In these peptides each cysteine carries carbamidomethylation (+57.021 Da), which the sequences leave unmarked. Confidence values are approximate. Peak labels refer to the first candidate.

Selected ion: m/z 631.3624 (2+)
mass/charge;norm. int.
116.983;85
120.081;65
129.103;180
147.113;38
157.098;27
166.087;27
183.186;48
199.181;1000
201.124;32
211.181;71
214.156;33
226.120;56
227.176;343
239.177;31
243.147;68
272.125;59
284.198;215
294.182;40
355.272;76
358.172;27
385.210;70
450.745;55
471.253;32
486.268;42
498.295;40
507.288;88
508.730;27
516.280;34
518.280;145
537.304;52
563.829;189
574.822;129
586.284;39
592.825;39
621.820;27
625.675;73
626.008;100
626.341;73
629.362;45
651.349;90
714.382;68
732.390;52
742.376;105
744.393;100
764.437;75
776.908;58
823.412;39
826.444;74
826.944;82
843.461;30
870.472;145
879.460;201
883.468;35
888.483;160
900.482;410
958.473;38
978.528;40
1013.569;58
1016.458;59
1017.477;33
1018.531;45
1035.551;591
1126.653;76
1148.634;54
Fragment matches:
y1+: 166.087
y2+: 294.182
y4+: 537.304
y5+: 651.349
y6+: 764.437
y7+: 879.460
y8+: 978.528
y9+: 1035.551
y9++: 518.280
y10+: 1148.634
y10++: 574.822
b2+: 227.176
b3+: 284.198
b5+: 498.295
y9-NH3+: 1018.531
a2+: 199.181
int GV-CO: 129.103
int GV: 157.098
int NK: 243.147
int GVD: 272.125
int NKD: 358.172
int IGVD: 385.210
int NKDK: 486.268
F immonium: 120.081
What it could be: {"IIGVDINKDKF": 0.99}
Modifications: none
Error: +1.9 ppm
Matched intensity: 55%
Taxon: Homo sapiens
Neutral mass: 1260.710 Da

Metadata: The sample under study is from Homo sapiens. Fragmentation by HCD.